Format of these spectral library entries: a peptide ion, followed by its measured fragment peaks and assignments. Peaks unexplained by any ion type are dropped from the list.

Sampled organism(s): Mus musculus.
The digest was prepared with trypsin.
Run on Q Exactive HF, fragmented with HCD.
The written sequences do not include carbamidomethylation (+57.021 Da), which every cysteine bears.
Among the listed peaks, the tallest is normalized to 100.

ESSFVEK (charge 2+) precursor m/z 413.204
120.081 100 "immonium F"
129.103 91 "y1-H2O"
130.087 40 "y1-NH3"
147.113 52 "y1"
189.087 9 "a2"
199.072 12 "b2-H2O"
217.082 5 "b2"
258.145 55 "y2-H2O"
276.156 35 "y2"
334.176 6 "int(SFV)"
375.224 36 "y3"
522.294 17 "y4"
609.325 12 "y5"
Confidence: 99%

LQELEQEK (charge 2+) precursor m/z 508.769
129.103 85 "y1-H2O"
130.087 33 "y1-NH3"
147.113 41 "y1"
225.124 78 "b2-NH3"
242.150 86 "b2"
258.145 57 "y2-H2O"
276.156 34 "y2"
354.165 47 "b3-NH3"
371.191 39 "b3"
386.203 62 "y3-H2O"
387.188 86 "y3-NH3"
404.214 50 "y3"
443.220 37 "y7-H2O(2+)"
515.247 50 "y4-H2O"
533.257 66 "y4"
646.342 47 "y5"
757.375 44 "y6-H2O"
775.385 100 "y6"
886.417 62 "y7-NH3"
Confidence: 99%

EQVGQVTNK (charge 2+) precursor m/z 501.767
129.103 78 "y1-H2O"
130.087 17 "y1-NH3"
147.113 25 "y1"
240.098 100 "b2-H2O"
241.082 17 "b2-NH3"
243.145 7 "y2-H2O"
244.129 15 "y2-NH3"
258.109 25 "b2"
261.156 42 "y2"
285.156 40 "int(QVG)"
339.166 15 "b3-H2O"
345.177 12 "y3-NH3"
362.204 68 "y3"
386.204 9 "int(GQVT)"
396.189 11 "b4-H2O"
443.261 7 "y4-H2O"
461.272 37 "y4"
572.305 9 "y5-NH3"
589.332 5 "y5"
629.326 16 "y6-NH3"
646.353 72 "y6"
745.422 35 "y7"
Confidence: 99%

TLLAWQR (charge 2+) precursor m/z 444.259
112.088 8 "immonium R-NH3"
158.093 9 "y1-NH3"
159.092 8 "immonium W"
175.119 58 "y1"
187.144 100 "a2"
215.139 23 "b2"
286.151 11 "y2-NH3"
303.178 3 "y2"
472.232 6 "y3-NH3"
489.257 11 "y3"
560.295 31 "y4"
673.379 35 "y5"
Confidence: 99%